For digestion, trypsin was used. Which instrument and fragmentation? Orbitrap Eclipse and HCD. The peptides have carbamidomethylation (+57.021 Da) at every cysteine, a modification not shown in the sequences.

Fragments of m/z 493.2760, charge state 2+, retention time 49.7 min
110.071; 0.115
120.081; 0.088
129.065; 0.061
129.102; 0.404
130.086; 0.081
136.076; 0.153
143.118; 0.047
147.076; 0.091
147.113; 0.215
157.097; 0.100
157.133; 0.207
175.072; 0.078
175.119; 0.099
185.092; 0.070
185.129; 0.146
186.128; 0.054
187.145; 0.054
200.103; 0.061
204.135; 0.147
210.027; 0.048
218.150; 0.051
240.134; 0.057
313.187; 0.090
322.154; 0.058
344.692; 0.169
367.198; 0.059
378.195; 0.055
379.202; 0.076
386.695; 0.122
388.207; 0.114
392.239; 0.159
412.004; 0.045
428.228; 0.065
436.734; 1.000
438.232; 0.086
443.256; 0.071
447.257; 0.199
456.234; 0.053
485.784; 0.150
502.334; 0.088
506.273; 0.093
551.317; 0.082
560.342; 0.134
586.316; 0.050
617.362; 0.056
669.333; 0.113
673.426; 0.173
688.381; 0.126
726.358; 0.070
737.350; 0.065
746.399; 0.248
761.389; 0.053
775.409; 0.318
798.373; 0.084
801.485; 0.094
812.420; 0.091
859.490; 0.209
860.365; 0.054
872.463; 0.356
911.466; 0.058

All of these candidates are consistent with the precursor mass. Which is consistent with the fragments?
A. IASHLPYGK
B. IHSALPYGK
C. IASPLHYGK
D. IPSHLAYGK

D, IPSHLAYGK. Counting the matched b and y ions gives 6 for A, 5 for B, 6 for C and 11 for D.

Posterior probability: 0.99
Ions assigned:
  110.071 H immonium
  129.102 y1-H2O
  130.086 y1-NH3
  136.076 Y immonium
  147.113 y1
  157.097 internal-PS-CO
  157.133 internal-LA-CO
  185.092 internal-PS
  185.129 internal-LA
  204.135 y2
  344.692 y6 2+
  367.198 y3
  379.202 y7-H2O 2+
  388.207 y7 2+
  428.228 y8-NH3 2+
  436.734 y8 2+
  438.232 y4
  506.273 internal-PSHLA
  551.317 y5
  669.333 internal-PSHLAY
  688.381 y6
  775.409 y7
  872.463 y8